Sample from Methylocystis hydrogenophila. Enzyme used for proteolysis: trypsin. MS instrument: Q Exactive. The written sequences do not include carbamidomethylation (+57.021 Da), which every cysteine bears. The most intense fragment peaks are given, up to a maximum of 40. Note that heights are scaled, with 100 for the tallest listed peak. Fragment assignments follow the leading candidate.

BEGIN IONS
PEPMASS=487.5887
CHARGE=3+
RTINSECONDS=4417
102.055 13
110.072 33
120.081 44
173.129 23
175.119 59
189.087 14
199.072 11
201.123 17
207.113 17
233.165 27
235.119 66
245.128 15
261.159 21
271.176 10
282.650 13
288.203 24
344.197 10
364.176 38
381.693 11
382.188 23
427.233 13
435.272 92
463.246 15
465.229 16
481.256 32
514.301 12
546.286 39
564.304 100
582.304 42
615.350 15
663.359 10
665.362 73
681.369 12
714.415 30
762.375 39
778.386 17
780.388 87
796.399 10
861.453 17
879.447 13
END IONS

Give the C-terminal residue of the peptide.
The residue is arginine (R).

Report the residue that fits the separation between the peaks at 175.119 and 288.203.
The gap is 113.084, which matches leucine or isoleucine (L/I), residue mass 113.084.

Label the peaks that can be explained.
175.119 -> y(1), 288.203 -> y(2), 435.272 -> y(3), 665.362 -> y(5), 780.388 -> y(6), 235.119 -> b(2), 382.188 -> b(3), 481.256 -> b(4), 582.304 -> b(5), 681.369 -> b(6), 796.399 -> b(7), 271.176 -> y(2)-NH3, 762.375 -> y(6)-H2O, 381.693 -> y(6)-H2O 2+, 861.453 -> y(7)-H2O, 364.176 -> b(3)-H2O, 463.246 -> b(4)-H2O, 282.650 -> b(5)-H2O 2+, 663.359 -> b(6)-H2O, 778.386 -> b(7)-H2O, 173.129 -> int VT-CO, 201.123 -> int VT, 233.165 -> int FL-CO, 245.128 -> int PF, 261.159 -> int FL, 344.197 -> int PFV, 102.055 -> E immonium, 110.072 -> H immonium, 120.081 -> F immonium

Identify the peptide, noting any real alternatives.
HPFVTVDTEFLR
Estimated confidence: 0.99

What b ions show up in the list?
b2, b3, b4, b5, b6 and b7.

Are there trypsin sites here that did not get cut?
Missed sites: 0.

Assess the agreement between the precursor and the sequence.
Since the calculated m/z is 487.5893, the error works out to -1.2 ppm.